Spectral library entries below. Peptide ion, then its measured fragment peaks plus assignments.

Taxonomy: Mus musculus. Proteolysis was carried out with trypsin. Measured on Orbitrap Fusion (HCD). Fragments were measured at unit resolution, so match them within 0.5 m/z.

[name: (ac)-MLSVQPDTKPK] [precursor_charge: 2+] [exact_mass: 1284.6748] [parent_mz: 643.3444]
m/z,rel. int.,Ion
129.07,40,y1-H2O
136.05,16,
157.04,55,
159.09,18,
175.11,17,
183.10,15,
201.15,21,
242.06,21,
244.05,42,y2
246.13,35,
262.15,24,
287.15,28,b2
329.15,27,
356.21,59,b3-H2O
357.09,18,b3-H2O isotope
371.09,14,
374.15,19,b3
398.46,32,
407.26,16,y7 2+
432.17,55,
433.16,27,
442.19,40,
454.80,26,
473.24,21,b4 or y4
500.35,19,y9 2+
556.47,26,
557.29,23,
567.53,10,
588.32,11,y5
591.18,13,
634.19,13,prec-H2O 2+
640.60,23,
685.37,100,y6
686.32,38,y6 isotope
697.87,15,
747.30,14,
759.45,27,
770.63,23,
777.38,14,
796.42,39,b7-NH3 or y7-NH3
797.32,19,
806.52,11,
807.41,14,
813.55,16,y7 or b7
815.50,14,
820.29,12,
872.35,14,
912.53,17,y8
913.49,14,
924.55,43,
925.50,21,
928.48,22,
999.53,43,y9
1000.50,29,y9 isotope
1007.62,7,
1023.54,8,
1030.89,6,
1057.61,15,
1065.71,7,
1112.76,8,y10
1113.68,10,
1137.68,4,
1181.65,6,
1280.76,4,
$$$$
Confidence in the match: almost certain, 99%